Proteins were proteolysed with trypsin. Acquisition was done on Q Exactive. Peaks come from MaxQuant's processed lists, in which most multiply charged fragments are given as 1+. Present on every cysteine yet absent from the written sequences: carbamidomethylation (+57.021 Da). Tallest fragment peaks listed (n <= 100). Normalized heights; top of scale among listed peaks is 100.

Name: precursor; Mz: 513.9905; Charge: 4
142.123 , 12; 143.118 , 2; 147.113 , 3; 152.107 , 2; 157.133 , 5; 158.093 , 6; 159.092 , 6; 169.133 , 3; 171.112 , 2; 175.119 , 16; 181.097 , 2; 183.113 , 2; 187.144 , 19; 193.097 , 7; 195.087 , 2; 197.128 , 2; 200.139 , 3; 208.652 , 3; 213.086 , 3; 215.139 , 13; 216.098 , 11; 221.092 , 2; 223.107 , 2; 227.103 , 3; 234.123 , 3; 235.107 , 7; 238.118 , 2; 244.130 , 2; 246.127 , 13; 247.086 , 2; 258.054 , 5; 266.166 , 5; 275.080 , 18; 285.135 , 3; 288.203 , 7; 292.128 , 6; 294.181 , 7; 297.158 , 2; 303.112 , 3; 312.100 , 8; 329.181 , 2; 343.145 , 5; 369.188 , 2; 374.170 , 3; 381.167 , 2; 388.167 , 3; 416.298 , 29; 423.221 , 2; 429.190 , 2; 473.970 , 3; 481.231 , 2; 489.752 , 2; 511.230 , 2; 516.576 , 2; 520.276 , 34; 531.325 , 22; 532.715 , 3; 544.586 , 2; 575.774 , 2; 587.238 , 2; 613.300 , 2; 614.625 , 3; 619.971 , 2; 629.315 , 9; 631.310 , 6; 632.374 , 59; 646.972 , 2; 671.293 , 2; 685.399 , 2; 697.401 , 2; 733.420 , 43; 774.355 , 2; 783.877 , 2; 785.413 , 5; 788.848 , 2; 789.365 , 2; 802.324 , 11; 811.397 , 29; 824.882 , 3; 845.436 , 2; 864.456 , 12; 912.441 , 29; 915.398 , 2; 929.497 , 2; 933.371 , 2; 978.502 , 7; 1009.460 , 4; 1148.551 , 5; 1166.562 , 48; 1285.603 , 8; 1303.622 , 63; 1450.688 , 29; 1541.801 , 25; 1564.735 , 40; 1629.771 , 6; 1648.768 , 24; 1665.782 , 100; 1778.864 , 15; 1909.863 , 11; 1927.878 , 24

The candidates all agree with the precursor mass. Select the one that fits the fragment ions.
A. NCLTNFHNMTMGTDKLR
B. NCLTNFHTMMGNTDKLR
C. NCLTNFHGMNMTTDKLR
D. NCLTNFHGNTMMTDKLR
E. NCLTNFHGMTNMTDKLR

C (NCLTNFHGMNMTTDKLR). Per candidate, the matched b and y ions number 16 for A, 16 for B, 20 for C, 16 for D and 18 for E.

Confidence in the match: 0.99
Peak identities: 158.093: y1-NH3, 175.119: y1, 187.144: internal LT-CO, 195.087: internal HG, 197.128: internal LT-H2O, 200.139: y3-NH3(2+), 208.652: y3(2+), 215.139: internal LT, 216.098: internal TN, 244.130: internal DK, 247.086: a2, 258.054: b2-NH3, 266.166: y4(2+), 275.080: b2, 285.135: internal FH, 288.203: y2, 303.112: internal GMN, 329.181: internal LTN, 388.167: b3, 416.298: y3, 489.752: y8(2+), 531.325: y4, 632.374: y5, 646.972: y16(3+), 733.420: y6, 774.355: y13-NH3(2+), 824.882: y14-NH3(2+), 864.456: y7, 978.502: y8, 1148.551: y10-H2O, 1166.562: y10, 1285.603: y11-H2O, 1303.622: y11, 1450.688: y12, 1564.735: y13, 1648.768: y14-NH3, 1665.782: y14, 1778.864: y15